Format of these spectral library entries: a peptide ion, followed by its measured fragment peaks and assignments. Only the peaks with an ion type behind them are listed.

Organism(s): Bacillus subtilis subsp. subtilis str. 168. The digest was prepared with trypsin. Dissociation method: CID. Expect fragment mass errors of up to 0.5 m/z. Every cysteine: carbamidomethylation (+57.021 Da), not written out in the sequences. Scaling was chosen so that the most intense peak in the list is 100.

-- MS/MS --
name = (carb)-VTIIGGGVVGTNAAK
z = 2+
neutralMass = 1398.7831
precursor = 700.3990
Peak m/z	Abund (%)	assignment
1253.7	19	b(14)
1182.9	18	b(13)
1043.8	31	y(12)
997.5	17	b(11)
930.6	85	y(11)
912.6	29	y(11)-H2O
896.5	22	b(10)
878.6	9	b(10)-H2O
873.5	46	y(10)
855.7	9	y(10)-H2O
839.5	71	b(9)
816.5	29	y(9)
759.4	15	y(8)
740.5	67	b(8)
691.2	84	precursor-H2O++
660.4	85	y(7)
642.4	15	b(7) M+1
641.4	35	b(7)
623.2	13	b(7)-H2O
578.9	10	y(13)++
561.3	100	y(6)
543.4	18	y(6)-H2O
527.2	33	b(5)
504.4	38	y(5)
470.3	37	b(4)
403.2	14	y(4)
357.2	43	b(3)
339.3	20	b(3)-H2O
ID confidence: 90%

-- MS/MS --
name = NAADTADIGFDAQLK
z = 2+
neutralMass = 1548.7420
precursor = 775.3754
Peak m/z	Abund (%)	assignment
1403.8	27	b(14)
1364.9	34	y(13)
1293.8	44	y(12)
1275.7	20	y(12)-H2O
1178.8	51	y(11)
1162.8	24	b(12)
1091.5	23	b(11)
1077.7	75	y(10)
1006.7	99	y(9)
891.6	24	y(8)
766.4	100	precursor-H2O++
721.7	41	y(6)
527.4	21	b(6)-NH3
372.2	25	b(4)
ID confidence: 99%